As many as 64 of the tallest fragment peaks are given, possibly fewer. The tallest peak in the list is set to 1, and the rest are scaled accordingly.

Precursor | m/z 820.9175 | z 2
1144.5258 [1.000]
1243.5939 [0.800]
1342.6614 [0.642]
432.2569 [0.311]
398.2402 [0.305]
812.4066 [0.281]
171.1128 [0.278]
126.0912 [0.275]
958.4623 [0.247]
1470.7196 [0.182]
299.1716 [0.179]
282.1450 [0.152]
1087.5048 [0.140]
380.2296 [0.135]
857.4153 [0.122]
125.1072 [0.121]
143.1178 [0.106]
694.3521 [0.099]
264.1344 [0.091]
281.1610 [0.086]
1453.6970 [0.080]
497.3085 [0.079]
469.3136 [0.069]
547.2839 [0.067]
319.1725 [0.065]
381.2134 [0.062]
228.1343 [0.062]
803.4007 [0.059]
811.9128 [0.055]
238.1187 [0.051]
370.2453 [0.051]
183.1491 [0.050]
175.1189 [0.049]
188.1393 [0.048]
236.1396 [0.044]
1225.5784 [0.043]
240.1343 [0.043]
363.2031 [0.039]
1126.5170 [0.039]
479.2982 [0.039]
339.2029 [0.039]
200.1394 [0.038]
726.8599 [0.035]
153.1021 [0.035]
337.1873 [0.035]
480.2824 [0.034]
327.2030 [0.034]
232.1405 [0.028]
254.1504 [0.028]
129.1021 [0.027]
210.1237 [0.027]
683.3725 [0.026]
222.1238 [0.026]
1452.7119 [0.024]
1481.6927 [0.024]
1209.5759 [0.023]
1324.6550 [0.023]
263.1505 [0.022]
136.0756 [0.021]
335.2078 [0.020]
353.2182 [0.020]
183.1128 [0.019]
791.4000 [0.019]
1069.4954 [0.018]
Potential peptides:
  (ac)-KQVVGETYFDLSGR [strong, 90%]
Theoretical neutral mass: 1639.8206 Da
Intensity explained: 84%
Backbone bonds with an ion: 13 of 13
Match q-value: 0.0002
Neutral mass: 1639.820 Da
Order taken from the database: none
Ion assignments:
  175.1189 y1
  232.1405 y2
  319.1725 y3
  432.2569 y4
  547.2839 y5
  694.3521 y6
  857.4153 y7
  958.4623 y8
  1087.5048 y9
  1144.5258 y10
  1243.5939 y11
  1342.6614 y12
  1470.7196 y13
  171.1128 b1
  299.1716 b2
  398.2402 b3
  497.3085 b4
  683.3725 b6
  1209.5759 b10
  1069.4954 y9-H2O
  1126.5170 y10-H2O
  1225.5784 y11-H2O
  1324.6550 y12-H2O
  1452.7119 y13-H2O
  1453.6970 y13-NH3
  726.8599 y13-H2O++
  281.1610 b2-H2O
  282.1450 b2-NH3
  380.2296 b3-H2O
  381.2134 b3-NH3
  479.2982 b4-H2O
  480.2824 b4-NH3
  143.1178 a1
  370.2453 a3
  469.3136 a4
  811.9128 prec-H2O++
  812.4066 prec-NH3++
  200.1394 QV-CO internal
  228.1343 QV internal
  327.2030 QVV internal
  136.0756 immonium Y

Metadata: Biological source: Prevotella intermedia ATCC 25611 = DSM 20706. Digestion enzyme: trypsin. Instrument = Orbitrap Fusion Lumos.